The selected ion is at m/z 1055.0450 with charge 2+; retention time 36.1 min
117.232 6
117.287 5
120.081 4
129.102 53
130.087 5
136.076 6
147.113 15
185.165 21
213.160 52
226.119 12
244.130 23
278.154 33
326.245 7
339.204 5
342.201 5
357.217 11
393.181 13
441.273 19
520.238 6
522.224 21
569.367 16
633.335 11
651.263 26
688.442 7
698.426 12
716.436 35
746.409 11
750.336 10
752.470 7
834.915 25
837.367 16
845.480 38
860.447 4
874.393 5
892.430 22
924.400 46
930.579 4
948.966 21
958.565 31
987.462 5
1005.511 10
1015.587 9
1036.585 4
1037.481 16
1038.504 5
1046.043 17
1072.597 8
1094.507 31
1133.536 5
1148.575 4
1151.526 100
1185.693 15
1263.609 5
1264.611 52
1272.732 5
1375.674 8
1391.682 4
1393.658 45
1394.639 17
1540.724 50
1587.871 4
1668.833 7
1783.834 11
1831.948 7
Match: VLIDKFELGGISSVEEDMK
Confidence: 99%
Formula: C93H153N21O32S
Bond coverage: 18 of 18
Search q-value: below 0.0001
Measured neutral mass: 2108.075 Da
Order not shown by the fragments: none
Interpreted peaks: y11 (1151.526), y1-H2O (129.102), b2 (213.160), y12 (1264.611), y14 (1540.724), y8 (924.400), y13 (1393.658), b7 (845.480), b6 (716.436), y2 (278.154), b8 (958.565), y10 (1094.507), y5 (651.263), y15^2 (834.915), internal DK (244.130), y16^2 (892.430), a2 (185.165), y17^2 (948.966), y4 (522.224), b4 (441.273), prec-H2O^2 (1046.043), b5 (569.367), y9 (1037.481), y7 (837.367), b11 (1185.693), y1 (147.113), y3 (393.181), b6-H2O (698.426), y16 (1783.834), internal IDK (357.217), y18^2 (1005.511), y6 (750.336), b9 (1015.587), b3 (326.245), a6 (688.442), y15 (1668.833), b17 (1831.948), internal DKFE (520.238), internal LID (342.201), y1-NH3 (130.087), b12 (1272.732), Imm-F (120.081), b15 (1587.871)

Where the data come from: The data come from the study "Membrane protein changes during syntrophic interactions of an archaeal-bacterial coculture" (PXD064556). Organisms in this study: Nitratidesulfovibrio vulgaris str. Hildenborough and Methanococcus maripaludis S2. Sample conditions: treatment: monoculture; material: whole cells; medium: CCMA medium, anaerobic, 37 °C; time: stationary phase. The proteins underwent trypsin digestion. The instrument was Orbitrap Exploris 480, and the fragmentation method was HCD.